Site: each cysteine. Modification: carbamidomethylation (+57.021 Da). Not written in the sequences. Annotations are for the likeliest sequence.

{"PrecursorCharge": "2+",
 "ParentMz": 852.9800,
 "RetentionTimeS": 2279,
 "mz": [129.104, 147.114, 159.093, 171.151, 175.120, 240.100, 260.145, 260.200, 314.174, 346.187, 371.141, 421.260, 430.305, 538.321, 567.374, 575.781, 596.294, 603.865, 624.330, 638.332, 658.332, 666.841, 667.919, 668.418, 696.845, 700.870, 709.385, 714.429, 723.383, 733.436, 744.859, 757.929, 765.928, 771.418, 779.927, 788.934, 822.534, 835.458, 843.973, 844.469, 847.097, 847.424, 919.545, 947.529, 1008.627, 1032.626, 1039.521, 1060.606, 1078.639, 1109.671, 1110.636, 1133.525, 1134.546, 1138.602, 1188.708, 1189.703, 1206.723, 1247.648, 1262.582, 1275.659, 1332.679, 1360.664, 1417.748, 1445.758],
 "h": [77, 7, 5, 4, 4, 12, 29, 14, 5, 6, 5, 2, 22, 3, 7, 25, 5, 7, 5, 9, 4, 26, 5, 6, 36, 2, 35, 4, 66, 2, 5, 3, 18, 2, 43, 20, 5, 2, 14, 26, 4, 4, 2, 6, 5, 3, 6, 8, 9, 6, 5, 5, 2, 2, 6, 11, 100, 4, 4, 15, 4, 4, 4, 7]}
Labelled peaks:
129.104: y1-H2O
147.114: y1
159.093: Imm-W
240.100: b2
260.145: int. MK
260.200: y2
371.141: b3
421.260: int. HGII
430.305: y4
567.374: y5
596.294: b5
603.865: y10++
638.332: b10++
658.332: b11-NH3++
666.841: b11++
667.919: y11++
668.418: y11++ 13C
723.383: b12++
733.436: y12++
771.418: b13-NH3++
779.927: b13++
822.534: y7
843.973: prec-H2O++
844.469: prec-NH3++
1008.627: y8
1039.521: b8
1109.671: y9
1138.602: b9
1188.708: y10-H2O
1189.703: y10-NH3
1206.723: y10
1275.659: b10
1332.679: b11
1445.758: b12
Rank 1: (-17.03)-QQMKPTWRVHGIIK (confidence 99%)
Chemical formula: C78H125N23O18S | Theoretical neutral mass: 1703.9294 Da | Error: +9.4 ppm | Explained intensity: 70% | Measured neutral mass: 1703.945 Da | Order not fixed by the main ion series: Q1-Q2

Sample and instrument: Derived from Homo sapiens. The peptides come from proteins digested with trypsin. Fragmentation mode: HCD.